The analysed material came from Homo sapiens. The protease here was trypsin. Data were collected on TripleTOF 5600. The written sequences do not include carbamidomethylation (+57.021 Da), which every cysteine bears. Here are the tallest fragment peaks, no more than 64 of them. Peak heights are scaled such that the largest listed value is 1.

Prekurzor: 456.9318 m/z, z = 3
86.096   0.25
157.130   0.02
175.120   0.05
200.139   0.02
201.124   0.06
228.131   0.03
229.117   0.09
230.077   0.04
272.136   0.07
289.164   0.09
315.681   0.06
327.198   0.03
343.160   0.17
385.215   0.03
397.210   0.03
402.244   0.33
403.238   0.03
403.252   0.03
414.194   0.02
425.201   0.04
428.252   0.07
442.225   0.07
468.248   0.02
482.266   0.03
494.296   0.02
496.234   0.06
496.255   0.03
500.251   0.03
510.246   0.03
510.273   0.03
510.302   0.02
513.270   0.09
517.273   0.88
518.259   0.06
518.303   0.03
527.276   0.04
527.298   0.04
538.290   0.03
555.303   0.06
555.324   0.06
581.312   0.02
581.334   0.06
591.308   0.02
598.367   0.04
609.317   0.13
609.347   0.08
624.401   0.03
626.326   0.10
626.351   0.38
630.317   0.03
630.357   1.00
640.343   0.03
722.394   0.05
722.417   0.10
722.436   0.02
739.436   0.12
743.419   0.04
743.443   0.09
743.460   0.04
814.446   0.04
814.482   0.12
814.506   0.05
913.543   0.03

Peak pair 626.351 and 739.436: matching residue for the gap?
Gap: 113.085 | Match: leucine or isoleucine (L/I) | Residue mass: 113.084

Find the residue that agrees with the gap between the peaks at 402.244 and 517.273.
Peak-to-peak difference 115.029; matches aspartate (D), residue mass 115.027.

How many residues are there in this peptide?
Its length is 12 residues.

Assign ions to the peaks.
* 630.357 = y5
* 517.273 = y4
* 626.351 = b6
* 402.244 = y3
* 86.096 = imm L/I
* 343.160 = b3
* 609.317 = b6-NH3
* 814.482 = y7
* 739.436 = b7
* 722.417 = b7-NH3
* 743.443 = y6
* 229.117 = b2
* 289.164 = y2
* 272.136 = y2-NH3
* 315.681 = y5++
* 201.124 = a2
* 555.324 = b5
* 175.120 = y1
* 230.077 = internal DN
* 538.290 = b5-NH3
* 913.543 = y8
* 500.251 = y4-NH3
* 385.215 = y3-NH3

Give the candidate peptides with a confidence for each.
1) LDNLVAILDINR [very strong, 99%]